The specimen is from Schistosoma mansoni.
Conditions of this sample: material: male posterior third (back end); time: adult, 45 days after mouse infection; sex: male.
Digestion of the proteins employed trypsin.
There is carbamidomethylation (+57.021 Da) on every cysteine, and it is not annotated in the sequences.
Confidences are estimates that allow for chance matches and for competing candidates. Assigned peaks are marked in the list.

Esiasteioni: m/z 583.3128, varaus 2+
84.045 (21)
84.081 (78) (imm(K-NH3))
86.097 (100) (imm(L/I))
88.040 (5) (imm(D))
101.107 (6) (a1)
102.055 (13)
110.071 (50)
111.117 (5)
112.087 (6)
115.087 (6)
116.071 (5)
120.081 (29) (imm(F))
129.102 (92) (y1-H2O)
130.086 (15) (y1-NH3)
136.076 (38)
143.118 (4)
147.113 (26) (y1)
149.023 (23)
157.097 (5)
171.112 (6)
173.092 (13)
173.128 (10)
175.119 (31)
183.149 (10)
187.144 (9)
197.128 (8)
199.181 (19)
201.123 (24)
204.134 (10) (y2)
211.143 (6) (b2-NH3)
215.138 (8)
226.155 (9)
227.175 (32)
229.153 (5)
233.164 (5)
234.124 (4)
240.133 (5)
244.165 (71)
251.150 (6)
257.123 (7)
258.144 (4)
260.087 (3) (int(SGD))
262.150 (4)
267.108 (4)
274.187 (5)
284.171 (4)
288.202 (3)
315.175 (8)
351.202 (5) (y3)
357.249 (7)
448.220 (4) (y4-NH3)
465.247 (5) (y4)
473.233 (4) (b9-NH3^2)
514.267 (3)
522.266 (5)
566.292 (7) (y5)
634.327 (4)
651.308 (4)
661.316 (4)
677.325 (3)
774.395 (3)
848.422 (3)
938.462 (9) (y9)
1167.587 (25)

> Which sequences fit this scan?
KVSGDITNFGK (99%)

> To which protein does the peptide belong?
Uridylate-specific endoribonuclease (A0A5K4F6U3), residues 147 to 157.

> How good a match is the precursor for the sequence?
The mass error is -2.4 ppm, as the calculated m/z is 583.3142.

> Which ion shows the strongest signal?
m/z 86.097 is imm(L/I): the immonium ion of leucine or isoleucine.

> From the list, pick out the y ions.
y1, y2, y3, y4, y5 and y9.